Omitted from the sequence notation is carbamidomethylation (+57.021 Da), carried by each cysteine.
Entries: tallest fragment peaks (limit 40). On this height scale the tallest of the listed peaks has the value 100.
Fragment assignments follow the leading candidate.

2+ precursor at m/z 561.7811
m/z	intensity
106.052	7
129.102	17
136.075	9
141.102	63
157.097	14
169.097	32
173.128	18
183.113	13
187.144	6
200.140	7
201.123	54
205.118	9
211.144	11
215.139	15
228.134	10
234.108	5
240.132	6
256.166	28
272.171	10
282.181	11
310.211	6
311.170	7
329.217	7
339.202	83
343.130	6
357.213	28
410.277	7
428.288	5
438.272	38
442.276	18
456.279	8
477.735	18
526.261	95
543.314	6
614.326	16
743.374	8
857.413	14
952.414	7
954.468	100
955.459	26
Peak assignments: 272.171 y2 +PR | 442.276 y4 +GL | 614.326 y6 +GD | 743.374 y7 +E | 857.413 y8 +N | 954.468 y9 +P | 477.735 y9^2 | 526.261 y10^2 +P | 169.097 b2 +AP | 141.102 a2 | 211.144 int. LP
Candidate: APPNEGDGLPR - 99%
Chemical formula: C47H75N15O17 | Theoretical neutral mass: 1121.5465 Da | Mass error: +1.0 ppm | Matched intensity: 45% | Bonds covered: 7 of 10 | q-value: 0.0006 | Measured neutral mass: 1121.548 Da | Stretches of unproven order: G6-D7, G8-L9, P10-R11

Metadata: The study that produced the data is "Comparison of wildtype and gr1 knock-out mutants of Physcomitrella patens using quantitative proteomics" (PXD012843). The sample was sourced from Physcomitrium patens. Sample details: material: protonema; treatment: low light; mixed genotypes: wild type background (plastid roGFP2 sensor line) and gr1 knockout. Digestion protease: trypsin. MS2 spectra: HCD, acquired on Q Exactive.